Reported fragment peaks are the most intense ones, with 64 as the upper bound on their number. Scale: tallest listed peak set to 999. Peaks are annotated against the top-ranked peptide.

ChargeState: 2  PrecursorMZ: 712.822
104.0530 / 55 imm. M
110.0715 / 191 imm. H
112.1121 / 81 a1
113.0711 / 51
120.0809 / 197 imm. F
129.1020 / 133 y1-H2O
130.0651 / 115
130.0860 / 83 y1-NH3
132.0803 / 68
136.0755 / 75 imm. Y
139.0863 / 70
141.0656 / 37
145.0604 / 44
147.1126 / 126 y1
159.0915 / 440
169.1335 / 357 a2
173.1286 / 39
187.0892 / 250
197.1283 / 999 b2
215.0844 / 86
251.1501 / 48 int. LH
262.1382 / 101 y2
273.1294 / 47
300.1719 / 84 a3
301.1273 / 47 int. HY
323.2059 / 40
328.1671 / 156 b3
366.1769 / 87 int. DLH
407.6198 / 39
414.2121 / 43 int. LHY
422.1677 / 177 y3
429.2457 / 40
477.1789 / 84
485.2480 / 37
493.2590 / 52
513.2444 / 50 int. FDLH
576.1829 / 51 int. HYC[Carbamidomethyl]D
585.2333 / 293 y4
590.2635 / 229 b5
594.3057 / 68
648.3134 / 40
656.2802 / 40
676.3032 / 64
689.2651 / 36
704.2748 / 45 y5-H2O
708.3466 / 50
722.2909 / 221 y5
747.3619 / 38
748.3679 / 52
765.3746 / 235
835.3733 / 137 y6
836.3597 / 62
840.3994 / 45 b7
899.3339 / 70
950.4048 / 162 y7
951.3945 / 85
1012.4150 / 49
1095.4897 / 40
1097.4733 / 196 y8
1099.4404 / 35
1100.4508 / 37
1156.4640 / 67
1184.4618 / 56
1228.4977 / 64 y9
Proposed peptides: {"[Delta:H(2)C(2)]-LGMFDLHYC[Carbamidomethyl]DK": "fairly high"}
Monoisotopic mass: 1423.6264 Da; Explained intensity: 63%; Cleavages seen: 9 of 10; Taxon: Bos taurus; Neutral mass: 1423.629 Da

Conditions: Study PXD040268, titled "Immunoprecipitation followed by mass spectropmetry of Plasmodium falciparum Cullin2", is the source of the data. The sample was obtained from Plasmodium falciparum 3D7. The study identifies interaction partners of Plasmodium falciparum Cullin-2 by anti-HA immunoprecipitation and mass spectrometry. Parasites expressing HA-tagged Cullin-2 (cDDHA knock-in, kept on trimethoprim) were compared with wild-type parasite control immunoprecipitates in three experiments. Sample details: material: asexual blood-stage parasites (saponin-isolated); extract: anti-HA immunoprecipitate. Digestion enzyme: trypsin. Recorded with HCD fragmentation (instrument: Q Exactive HF).